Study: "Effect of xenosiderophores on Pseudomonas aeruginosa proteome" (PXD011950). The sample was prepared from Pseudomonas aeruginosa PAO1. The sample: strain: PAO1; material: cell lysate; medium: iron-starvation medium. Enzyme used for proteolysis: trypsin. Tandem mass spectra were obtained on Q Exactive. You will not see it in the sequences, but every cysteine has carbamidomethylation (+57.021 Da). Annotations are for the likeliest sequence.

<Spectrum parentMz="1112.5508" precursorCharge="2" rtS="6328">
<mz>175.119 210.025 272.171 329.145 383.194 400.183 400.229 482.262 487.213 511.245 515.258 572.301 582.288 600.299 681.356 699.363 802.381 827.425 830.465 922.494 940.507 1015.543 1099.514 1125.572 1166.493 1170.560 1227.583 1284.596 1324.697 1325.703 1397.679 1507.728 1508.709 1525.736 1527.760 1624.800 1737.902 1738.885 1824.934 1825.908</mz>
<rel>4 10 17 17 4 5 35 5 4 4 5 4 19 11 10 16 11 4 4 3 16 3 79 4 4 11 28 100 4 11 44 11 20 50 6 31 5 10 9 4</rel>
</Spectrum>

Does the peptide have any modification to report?
No modification to report.

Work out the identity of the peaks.
175.119 [y1+ +R] | 272.171 [y2+ +P] | 400.229 [y3+ +Q] | 515.258 [y4+ +D] | 802.381 [y6+ +TW] | 1099.514 [y9+ +PAE] | 1170.560 [y10+ +A] | 1227.583 [y11+ +G] | 1284.596 [y12+ +G] | 1397.679 [y13+ +L] | 1525.736 [y14+ +Q] | 1624.800 [y15+ +V] | 1737.902 [y16+ +L] | 1824.934 [y17+ +S] | 329.145 [b3+ +AEQ] | 400.183 [b4+ +A] | 487.213 [b5+ +S] | 600.299 [b6+ +L] | 699.363 [b7+ +V] | 827.425 [b8+ +Q] | 940.507 [b9+ +L] | 1125.572 [b12+ +GGA] | 1507.728 [y14-H2O+] | 1508.709 [y14-NH3+] | 582.288 [b6-H2O+] | 681.356 [b7-H2O+] | 922.494 [b9-H2O+] | 572.301 [a6+]

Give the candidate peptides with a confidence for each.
{"AEQASLVQLGGAPAETWDQPR": "confident"}

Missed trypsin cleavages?
Missed sites: 0.